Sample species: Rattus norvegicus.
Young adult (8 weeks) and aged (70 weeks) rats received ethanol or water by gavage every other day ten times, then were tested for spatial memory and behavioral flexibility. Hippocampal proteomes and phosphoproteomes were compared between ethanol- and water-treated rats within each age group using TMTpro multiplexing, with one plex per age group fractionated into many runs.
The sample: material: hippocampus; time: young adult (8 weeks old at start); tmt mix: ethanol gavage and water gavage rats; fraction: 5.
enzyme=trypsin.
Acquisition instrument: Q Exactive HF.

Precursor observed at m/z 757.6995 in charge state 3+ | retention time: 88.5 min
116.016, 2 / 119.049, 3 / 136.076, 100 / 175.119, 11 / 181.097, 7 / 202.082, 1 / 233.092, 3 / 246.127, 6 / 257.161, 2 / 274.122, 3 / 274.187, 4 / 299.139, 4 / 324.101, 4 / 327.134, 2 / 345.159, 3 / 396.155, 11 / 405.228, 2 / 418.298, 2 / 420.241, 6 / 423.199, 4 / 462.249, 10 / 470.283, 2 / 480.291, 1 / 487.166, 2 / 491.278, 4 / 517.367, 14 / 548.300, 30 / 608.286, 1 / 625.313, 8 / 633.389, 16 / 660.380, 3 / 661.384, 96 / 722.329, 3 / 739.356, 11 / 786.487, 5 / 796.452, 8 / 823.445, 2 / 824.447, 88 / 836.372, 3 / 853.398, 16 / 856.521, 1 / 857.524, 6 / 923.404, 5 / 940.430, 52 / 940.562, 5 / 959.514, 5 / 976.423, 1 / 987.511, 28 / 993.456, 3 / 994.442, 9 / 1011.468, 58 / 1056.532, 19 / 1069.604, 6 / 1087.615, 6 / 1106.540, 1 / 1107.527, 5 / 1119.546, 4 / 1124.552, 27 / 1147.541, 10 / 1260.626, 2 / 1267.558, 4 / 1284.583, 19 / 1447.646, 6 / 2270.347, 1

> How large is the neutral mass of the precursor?
2270.077 Da, calculated as (m/z − 1.00728) × 3.

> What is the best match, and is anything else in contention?
#1 [TMTpro]-DAGIYYC[Carbamidomethyl]LASNNYGMVR, secure

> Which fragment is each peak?
175.119 (y1), 274.187 (y2), 405.228 (y3), 462.249 (y4), 625.313 (y5), 739.356 (y6), 853.398 (y7), 940.430 (y8), 1011.468 (y9), 1124.552 (y10), 1284.583 (y11), 1447.646 (y12), 420.241 (b1), 491.278 (b2), 548.300 (b3), 661.384 (b4), 824.447 (b5), 987.511 (b6), 1147.541 (b7), 1260.626 (b8), 257.161 (y2-NH3), 608.286 (y5-NH3), 722.329 (y6-NH3), 836.372 (y7-NH3), 923.404 (y8-NH3), 993.456 (y9-H2O), 994.442 (y9-NH3), 1106.540 (y10-H2O), 1107.527 (y10-NH3), 1267.558 (y11-NH3), 633.389 (a4), 796.452 (a5), 959.514 (a6), 1119.546 (a7), 202.082 (internal-SN), 246.127 (internal-C[Carbamidomethyl]L-CO), 274.122 (internal-C[Carbamidomethyl]L), 299.139 (internal-YY-CO), 324.101 (internal-YC[Carbamidomethyl]), 327.134 (internal-YY), 345.159 (internal-C[Carbamidomethyl]LA), 487.166 (internal-YYC[Carbamidomethyl]), 136.076 (Y immonium)

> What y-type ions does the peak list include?
y1, y2, y3, y4, y5, y6, y7, y8, y9, y10, y11 and y12.

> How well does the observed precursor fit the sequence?
With a calculated m/z of 757.7001, the error comes to -0.8 ppm.

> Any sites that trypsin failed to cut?
Zero missed sites.

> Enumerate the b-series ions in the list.
b1, b2, b3, b4, b5, b6, b7 and b8.